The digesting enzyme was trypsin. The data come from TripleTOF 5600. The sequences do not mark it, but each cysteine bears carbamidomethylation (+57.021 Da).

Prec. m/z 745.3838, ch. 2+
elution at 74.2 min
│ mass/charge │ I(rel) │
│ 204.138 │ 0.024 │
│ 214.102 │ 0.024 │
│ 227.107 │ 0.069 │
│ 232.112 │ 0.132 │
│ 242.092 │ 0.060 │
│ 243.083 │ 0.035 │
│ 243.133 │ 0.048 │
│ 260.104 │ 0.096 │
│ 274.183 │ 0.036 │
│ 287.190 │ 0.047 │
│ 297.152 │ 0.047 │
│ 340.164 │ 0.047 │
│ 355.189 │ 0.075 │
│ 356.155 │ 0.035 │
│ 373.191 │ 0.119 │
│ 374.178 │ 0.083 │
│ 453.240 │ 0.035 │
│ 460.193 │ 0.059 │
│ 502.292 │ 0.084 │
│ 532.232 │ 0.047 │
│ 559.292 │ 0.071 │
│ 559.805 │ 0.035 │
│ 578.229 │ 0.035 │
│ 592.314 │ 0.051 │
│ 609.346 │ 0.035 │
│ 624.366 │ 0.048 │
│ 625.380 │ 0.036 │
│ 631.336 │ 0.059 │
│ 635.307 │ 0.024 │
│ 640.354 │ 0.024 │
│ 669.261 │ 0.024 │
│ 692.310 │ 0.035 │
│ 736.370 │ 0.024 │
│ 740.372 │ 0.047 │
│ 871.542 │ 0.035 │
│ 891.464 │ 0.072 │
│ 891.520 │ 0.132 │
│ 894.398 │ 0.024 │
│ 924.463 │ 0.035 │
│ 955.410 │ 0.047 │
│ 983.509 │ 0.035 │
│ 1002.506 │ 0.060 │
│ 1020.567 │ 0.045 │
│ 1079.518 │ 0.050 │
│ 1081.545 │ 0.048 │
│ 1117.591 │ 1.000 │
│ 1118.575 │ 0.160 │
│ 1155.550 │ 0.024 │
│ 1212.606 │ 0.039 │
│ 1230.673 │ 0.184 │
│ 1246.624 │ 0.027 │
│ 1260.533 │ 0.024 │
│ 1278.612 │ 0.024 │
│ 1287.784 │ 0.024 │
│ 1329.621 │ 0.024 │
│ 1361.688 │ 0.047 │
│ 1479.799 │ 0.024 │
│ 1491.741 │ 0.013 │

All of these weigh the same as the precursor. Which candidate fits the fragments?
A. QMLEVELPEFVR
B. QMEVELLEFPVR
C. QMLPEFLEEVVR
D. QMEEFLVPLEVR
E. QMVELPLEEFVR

Answer: C

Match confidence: high
Assignments: 232.112 -> a2; 242.092 -> b2-H2O; 243.083 -> b2-NH3; 243.133 -> int(LE); 260.104 -> b2; 274.183 -> y2; 356.155 -> b3-NH3; 373.191 -> b3; 502.292 -> y4; 559.292 -> y9++; 631.336 -> y5; 736.370 -> parent-H2O++; 1002.506 -> y8-H2O; 1117.591 -> y9; 1230.673 -> y10; 1361.688 -> y11